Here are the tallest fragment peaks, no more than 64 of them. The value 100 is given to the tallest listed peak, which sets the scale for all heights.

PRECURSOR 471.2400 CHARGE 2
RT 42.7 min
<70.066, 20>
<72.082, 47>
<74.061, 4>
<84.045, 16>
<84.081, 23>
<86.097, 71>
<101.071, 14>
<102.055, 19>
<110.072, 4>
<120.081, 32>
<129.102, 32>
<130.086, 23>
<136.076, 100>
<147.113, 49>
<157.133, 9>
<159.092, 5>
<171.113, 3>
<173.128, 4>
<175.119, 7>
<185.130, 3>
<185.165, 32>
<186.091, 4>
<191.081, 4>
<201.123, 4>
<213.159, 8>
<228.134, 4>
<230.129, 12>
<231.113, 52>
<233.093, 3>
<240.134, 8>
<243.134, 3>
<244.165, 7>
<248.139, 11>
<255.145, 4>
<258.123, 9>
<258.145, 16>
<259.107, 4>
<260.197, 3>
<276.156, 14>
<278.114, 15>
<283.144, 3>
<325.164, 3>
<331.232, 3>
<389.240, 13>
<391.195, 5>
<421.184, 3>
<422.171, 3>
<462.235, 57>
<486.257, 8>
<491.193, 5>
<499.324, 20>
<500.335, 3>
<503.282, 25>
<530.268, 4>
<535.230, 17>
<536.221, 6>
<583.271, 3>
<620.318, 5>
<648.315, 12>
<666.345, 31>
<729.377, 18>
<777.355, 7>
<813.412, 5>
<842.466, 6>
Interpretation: QFYNLEK
Confidence: 0.99
Modified residues: none
Chemical formula: C44H64N10O13
Monoisotopic mass: 940.4654 Da
Precursor mass error: +0.0 ppm
Intensity explained: 67%
Observed mass: 940.465 Da
Annotated peaks:
<70.066, 20> unknown
<72.082, 47> unknown
<74.061, 4> unknown
<84.045, 16> E-H2O immonium
<84.081, 23> K-NH3 immonium
<86.097, 71> L/I immonium
<101.071, 14> a1+
<102.055, 19> E immonium
<110.072, 4> unknown
<120.081, 32> F immonium
<129.102, 32> y1-H2O+
<130.086, 23> y1-NH3+
<136.076, 100> Y immonium
<147.113, 49> y1+
<157.133, 9> unknown
<159.092, 5> unknown
<171.113, 3> unknown
<173.128, 4> unknown
<175.119, 7> unknown
<185.130, 3> unknown
<185.165, 32> unknown
<186.091, 4> unknown
<191.081, 4> unknown
<201.123, 4> unknown
<213.159, 8> unknown
<228.134, 4> NL internal
<230.129, 12> unknown
<231.113, 52> unknown
<233.093, 3> unknown
<240.134, 8> unknown
<243.134, 3> LE internal
<244.165, 7> unknown
<248.139, 11> a2+
<255.145, 4> unknown
<258.123, 9> b2-H2O+
<258.145, 16> y2-H2O+
<259.107, 4> b2-NH3+
<260.197, 3> unknown
<276.156, 14> y2+
<278.114, 15> YN internal
<283.144, 3> unknown
<325.164, 3> y5-NH3++
<331.232, 3> unknown
<389.240, 13> y3+
<391.195, 5> YNL internal
<421.184, 3> b3-H2O+
<422.171, 3> b3-NH3+
<462.235, 57> parent-H2O++
<486.257, 8> y4-NH3+
<491.193, 5> unknown
<499.324, 20> unknown
<500.335, 3> unknown
<503.282, 25> y4+
<530.268, 4> unknown
<535.230, 17> b4-H2O+
<536.221, 6> unknown
<583.271, 3> unknown
<620.318, 5> unknown
<648.315, 12> b5-H2O+
<666.345, 31> y5+
<729.377, 18> unknown
<777.355, 7> b6-H2O+
<813.412, 5> y6+
<842.466, 6> unknown

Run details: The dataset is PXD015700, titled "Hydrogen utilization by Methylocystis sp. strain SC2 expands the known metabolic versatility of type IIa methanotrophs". The material is from Methylocystis hydrogenophila. Experimental condition: strain: SC2; material: cells. The protein sample was treated with trypsin for digestion. The measurements were made on Q Exactive.